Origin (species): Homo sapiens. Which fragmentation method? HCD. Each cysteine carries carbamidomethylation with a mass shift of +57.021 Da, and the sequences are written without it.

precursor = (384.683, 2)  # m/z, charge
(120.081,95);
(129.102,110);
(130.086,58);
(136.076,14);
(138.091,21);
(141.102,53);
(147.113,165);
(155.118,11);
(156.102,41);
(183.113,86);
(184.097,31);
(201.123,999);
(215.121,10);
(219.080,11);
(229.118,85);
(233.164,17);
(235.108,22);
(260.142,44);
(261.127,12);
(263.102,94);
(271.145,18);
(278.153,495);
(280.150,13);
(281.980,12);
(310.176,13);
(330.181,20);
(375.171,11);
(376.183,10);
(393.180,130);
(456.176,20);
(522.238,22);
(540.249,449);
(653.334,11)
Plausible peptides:
#1 DLFDMK, very high, 99%
Modifications: none
Molecular formula: C34H53N7O11S
Calculated monoisotopic mass: 767.3524 Da
Matched intensity: 88%
Cleavages seen: 5 of 5
Order taken from the database: none
Assigned peaks: 120.081 is F immonium | 129.102 is y1-18 | 130.086 is y1-17 | 147.113 is y1 | 201.123 is a2 | 229.118 is b2 | 235.108 is internal FD-28 | 260.142 is y2-18 | 261.127 is y2-17 | 263.102 is internal FD | 278.153 is y2 | 375.171 is y3-18 | 376.183 is b3 | 393.180 is y3 | 522.238 is y4-18 | 540.249 is y4 | 653.334 is y5